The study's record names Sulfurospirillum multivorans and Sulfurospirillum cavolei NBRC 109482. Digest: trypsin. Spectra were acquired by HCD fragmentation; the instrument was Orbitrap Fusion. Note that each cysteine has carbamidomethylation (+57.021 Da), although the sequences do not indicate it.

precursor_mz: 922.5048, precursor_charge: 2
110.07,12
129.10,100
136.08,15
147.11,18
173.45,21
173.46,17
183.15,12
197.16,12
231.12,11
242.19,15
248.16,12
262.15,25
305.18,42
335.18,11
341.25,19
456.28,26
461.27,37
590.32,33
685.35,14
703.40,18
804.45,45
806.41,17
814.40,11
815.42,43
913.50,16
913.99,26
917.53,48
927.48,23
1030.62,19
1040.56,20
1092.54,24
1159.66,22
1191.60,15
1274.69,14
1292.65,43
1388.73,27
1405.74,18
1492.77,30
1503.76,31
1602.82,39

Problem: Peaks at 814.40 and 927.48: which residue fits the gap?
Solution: Between the peaks lies a gap of 113.08, matching leucine or isoleucine (L/I), for which the residue mass is 113.08.

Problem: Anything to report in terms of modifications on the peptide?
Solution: No modification to report.

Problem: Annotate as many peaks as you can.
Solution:
y1	147.11
y2	248.16
y3	305.18
y5	461.27
y6	590.32
y7	703.40
y8	804.45
y9	917.53
y10	1030.62
y11	1159.66
y12	1274.69
y13	1388.73
y14	1503.76
y15	1602.82
b2	242.19
b3	341.25
b4	456.28
b6	685.35
b7	814.40
b8	927.48
b9	1040.56
y1-H2O	129.10
precursor-H2O++	913.50
precursor-NH3++	913.99

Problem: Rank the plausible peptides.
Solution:
1. KIVDNDEIITIEGVGTK (0.99)
Probable second peptide in the scan: SKHSITVETLQMIDSR, 2+, precursor 922.98. Ions: y2 262.15, y9 1092.54, y10 1191.60, y11 1292.65, y12 1405.74, y13 1492.77